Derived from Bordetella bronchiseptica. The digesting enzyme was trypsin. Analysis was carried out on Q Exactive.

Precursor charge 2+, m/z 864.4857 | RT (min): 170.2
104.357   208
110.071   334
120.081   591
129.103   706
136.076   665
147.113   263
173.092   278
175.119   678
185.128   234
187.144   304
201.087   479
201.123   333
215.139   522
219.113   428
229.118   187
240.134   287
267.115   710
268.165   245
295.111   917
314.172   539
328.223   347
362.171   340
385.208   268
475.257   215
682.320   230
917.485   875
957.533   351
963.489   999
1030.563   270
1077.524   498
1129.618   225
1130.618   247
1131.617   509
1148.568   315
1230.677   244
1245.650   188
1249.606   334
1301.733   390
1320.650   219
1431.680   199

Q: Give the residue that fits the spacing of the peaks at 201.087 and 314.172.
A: The peaks are 113.085 apart, matching leucine or isoleucine (L/I) with residue mass 113.084.

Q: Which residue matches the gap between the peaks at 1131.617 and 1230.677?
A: The gap is 99.060, which matches valine (V), residue mass 99.068.

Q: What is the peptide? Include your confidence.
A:
#1 EALIAVTIPERPGSFK: 0.99

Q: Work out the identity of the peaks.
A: 120.08 = imm. F, 129.10 = y1-H2O, 147.11 = y1, 173.09 = a2, 201.09 = b2, 314.17 = b3, 917.49 = y8, 1030.56 = y9, 1131.62 = y10, 1230.68 = y11, 1301.73 = y12
Probable co-eluting peptide: YMIATANPLASEAGYR (2+, m/z 864.42): 175.12 = y1, 295.11 = b2, 682.32 = y6, 963.49 = y9, 1148.57 = y11, 1320.65 = y13